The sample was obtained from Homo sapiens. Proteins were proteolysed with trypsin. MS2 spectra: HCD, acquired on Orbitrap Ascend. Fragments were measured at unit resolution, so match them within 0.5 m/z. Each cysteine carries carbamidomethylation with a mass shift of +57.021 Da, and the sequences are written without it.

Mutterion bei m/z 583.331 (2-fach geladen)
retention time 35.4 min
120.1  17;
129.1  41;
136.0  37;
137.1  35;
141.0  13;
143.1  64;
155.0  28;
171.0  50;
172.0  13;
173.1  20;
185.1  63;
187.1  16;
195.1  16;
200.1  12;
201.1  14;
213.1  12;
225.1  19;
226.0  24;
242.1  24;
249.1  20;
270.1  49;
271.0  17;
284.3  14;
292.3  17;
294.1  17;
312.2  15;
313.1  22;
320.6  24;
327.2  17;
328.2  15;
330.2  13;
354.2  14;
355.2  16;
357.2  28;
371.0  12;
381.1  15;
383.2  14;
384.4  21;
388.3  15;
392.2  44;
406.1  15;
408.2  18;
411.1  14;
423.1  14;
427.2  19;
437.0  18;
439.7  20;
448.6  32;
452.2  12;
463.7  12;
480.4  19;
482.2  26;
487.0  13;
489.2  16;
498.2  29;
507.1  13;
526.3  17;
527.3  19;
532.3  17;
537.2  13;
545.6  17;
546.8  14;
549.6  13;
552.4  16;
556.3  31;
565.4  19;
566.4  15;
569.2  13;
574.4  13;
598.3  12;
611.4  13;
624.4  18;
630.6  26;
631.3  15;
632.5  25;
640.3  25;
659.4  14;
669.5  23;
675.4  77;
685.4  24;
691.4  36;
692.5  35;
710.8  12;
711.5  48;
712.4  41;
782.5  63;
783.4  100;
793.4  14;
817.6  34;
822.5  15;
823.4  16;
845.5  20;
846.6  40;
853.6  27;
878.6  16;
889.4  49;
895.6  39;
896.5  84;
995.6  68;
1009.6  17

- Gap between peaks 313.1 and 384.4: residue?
  The residue mass of alanine (A) is 71.0, which matches the gap of 71.3.

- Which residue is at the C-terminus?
  Arginine (R)

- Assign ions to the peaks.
  y1 or b2 = 185.1 | y7 = 782.5 | y7^2 = 392.2 | y5 = 556.3 | y8 = 853.6 | y2 = 242.1 | y6 = 669.5 | b3 = 313.1 | b4 = 384.4 | y4 = 427.2 | b5-NH3 = 480.4 | parent-H2O^2 = 574.4

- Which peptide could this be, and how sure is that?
  LAQALLEQGGR[Label:13C(6)15N(4)] [near certain]

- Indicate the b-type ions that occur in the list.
  b3 and b4.

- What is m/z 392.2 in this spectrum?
  m/z 392.2 = y7^2; the last 7 residues (LLEQGGR), charge 2+.

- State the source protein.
  Ankyrin repeat and LEM domain-containing protein 2 (ANKLE2, Q86XL3), residues 106 to 116.

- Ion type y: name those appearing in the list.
  y2, y4, y5, y6, y7 and y8.